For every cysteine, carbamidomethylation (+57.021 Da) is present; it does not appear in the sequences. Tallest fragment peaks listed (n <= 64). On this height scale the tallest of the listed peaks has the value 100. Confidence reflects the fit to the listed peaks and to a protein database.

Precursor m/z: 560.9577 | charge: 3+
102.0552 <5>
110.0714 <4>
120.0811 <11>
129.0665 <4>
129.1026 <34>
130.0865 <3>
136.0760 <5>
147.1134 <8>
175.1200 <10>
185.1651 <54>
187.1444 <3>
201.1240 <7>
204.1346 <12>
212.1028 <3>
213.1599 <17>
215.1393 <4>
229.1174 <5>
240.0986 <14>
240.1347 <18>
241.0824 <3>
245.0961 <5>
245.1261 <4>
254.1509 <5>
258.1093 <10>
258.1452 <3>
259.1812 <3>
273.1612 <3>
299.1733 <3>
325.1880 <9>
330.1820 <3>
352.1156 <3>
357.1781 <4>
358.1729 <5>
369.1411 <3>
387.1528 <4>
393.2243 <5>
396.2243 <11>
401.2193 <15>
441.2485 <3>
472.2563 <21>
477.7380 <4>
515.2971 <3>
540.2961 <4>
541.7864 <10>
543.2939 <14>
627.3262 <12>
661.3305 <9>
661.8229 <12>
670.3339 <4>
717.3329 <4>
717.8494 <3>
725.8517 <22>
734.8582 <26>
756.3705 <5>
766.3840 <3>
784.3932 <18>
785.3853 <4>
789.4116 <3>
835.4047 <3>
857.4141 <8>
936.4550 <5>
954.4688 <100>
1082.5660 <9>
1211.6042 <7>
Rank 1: IVEQEKPTESFFAR (0.99)
Molecular formula: C76H117N19O24 | Precursor error: -0.4 ppm | Source protein: Signal recognition particle receptor FtsY (ftsY, Q9KVJ6) | Organism: Vibrio cholerae | Order not fixed by the main ion series: F12-A13
Peaks accounted for:
102.0552 <5> = E immonium
110.0714 <4> = unknown
120.0811 <11> = F immonium
129.0665 <4> = unknown
129.1026 <34> = unknown
130.0865 <3> = unknown
136.0760 <5> = unknown
147.1134 <8> = unknown
175.1200 <10> = y_1
185.1651 <54> = a_2
187.1444 <3> = unknown
201.1240 <7> = internal VE-CO
204.1346 <12> = unknown
212.1028 <3> = unknown
213.1599 <17> = b_2
215.1393 <4> = unknown
229.1174 <5> = internal VE
240.0986 <14> = internal EQ-H2O
240.1347 <18> = internal EK-H2O
241.0824 <3> = unknown
245.0961 <5> = unknown
245.1261 <4> = unknown
254.1509 <5> = unknown
258.1093 <10> = internal EQ
258.1452 <3> = internal EK
259.1812 <3> = unknown
273.1612 <3> = unknown
299.1733 <3> = unknown
325.1880 <9> = unknown
330.1820 <3> = unknown
352.1156 <3> = unknown
357.1781 <4> = internal VEQ
358.1729 <5> = unknown
369.1411 <3> = internal EQE-H2O
387.1528 <4> = internal EQE
393.2243 <5> = y_3
396.2243 <11> = unknown
401.2193 <15> = unknown
441.2485 <3> = unknown
472.2563 <21> = unknown
477.7380 <4> = y_8 2+
515.2971 <3> = unknown
540.2961 <4> = y_4
541.7864 <10> = y_9 2+
543.2939 <14> = unknown
627.3262 <12> = y_5
661.3305 <9> = y_11-H2O 2+
661.8229 <12> = y_11-NH3 2+
670.3339 <4> = y_11 2+
717.3329 <4> = unknown
717.8494 <3> = unknown
725.8517 <22> = y_12-H2O 2+
734.8582 <26> = y_12 2+
756.3705 <5> = y_6
766.3840 <3> = unknown
784.3932 <18> = y_13 2+
785.3853 <4> = unknown
789.4116 <3> = unknown
835.4047 <3> = unknown
857.4141 <8> = y_7
936.4550 <5> = y_8-H2O
954.4688 <100> = y_8
1082.5660 <9> = y_9
1211.6042 <7> = y_10

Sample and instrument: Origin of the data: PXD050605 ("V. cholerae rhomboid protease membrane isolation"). Taxonomy: Vibrio cholerae O1 biovar El Tor str. N16961. Cells lysed by French Press, membranes pelleted by ultracentrifugation, SDS-PAGE gel cut into 10 bands, in-gel trypsin digestion, nanoLC-MS/MS on Orbitrap Fusion Lumos, data-dependent acquisition. Sample conditions: strain: N16961; material: membrane fraction; fraction: gel band 10. Protein cleavage by trypsin. Instrument used: Orbitrap Fusion Lumos.